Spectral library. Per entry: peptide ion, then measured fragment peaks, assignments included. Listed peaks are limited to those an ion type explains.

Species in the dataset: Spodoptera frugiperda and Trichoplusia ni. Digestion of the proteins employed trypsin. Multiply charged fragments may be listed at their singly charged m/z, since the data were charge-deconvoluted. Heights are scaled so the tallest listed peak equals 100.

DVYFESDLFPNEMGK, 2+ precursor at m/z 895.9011
```
120.081 7 imm F
136.076 45 imm Y
187.108 20 a2
204.135 7 y2
212.103 5 PN internal
215.103 17 b2
249.123 3 FE-CO internal
277.119 8 FE internal
283.144 19 YF-CO internal
311.140 11 YF internal
316.150 2 SDL internal
335.175 9 y3
341.146 16 PNE internal
378.166 24 b3
440.182 5 YFE internal
446.205 4 y4-H2O
464.219 5 y4
472.187 8 PNEM internal
479.179 3 FESD internal
525.236 4 b4
529.210 3 PNEMG internal
578.261 5 y5
657.307 4 y6-H2O
658.288 7 y6-NH3
675.313 100 y6
804.372 3 y7-H2O
805.358 3 y7-NH3
822.382 31 y7
935.463 11 y8
1050.488 10 y9
1137.528 24 y10
1248.556 3 y11-H2O
1266.565 20 y11
```
Certainty: 99%

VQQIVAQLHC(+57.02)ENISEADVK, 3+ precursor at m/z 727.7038
```
129.102 12 y1-H2O
130.086 14 y1-NH3
147.113 50 y1
200.139 15 a2
211.108 55 b2-NH3
214.156 23 QI-CO internal
228.134 100 b2
242.151 23 QI internal
246.181 95 y2
299.172 13 VAQ internal
356.193 47 b3
412.258 17 QIVA internal
648.315 13 y6
807.393 35 y14++
856.909 22 y15++
977.480 42 y17++
1164.509 89 y10
1301.580 84 y11
1936.954 100 y17-NH3
```
Certainty: 99%